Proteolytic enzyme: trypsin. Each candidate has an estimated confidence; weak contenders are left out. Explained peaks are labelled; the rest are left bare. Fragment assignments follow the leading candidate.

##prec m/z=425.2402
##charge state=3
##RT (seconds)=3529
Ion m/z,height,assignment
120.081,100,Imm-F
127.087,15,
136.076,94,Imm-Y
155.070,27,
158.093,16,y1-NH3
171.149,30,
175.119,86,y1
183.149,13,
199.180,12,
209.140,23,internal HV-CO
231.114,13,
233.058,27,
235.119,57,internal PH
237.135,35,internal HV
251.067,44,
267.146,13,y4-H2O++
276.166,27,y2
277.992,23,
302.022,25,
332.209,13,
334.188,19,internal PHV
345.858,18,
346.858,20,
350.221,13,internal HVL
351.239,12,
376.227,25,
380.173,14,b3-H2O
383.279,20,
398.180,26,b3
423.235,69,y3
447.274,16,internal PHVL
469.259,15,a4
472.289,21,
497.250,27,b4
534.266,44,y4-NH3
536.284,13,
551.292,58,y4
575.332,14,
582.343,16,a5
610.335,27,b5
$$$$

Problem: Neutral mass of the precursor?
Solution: Take the m/z, subtract 1.00728, multiply what remains by 3, and you get 1272.699 Da.

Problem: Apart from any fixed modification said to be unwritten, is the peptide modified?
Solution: The answer is no.

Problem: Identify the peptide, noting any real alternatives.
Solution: YPHVLLQFTR (confidence 99%)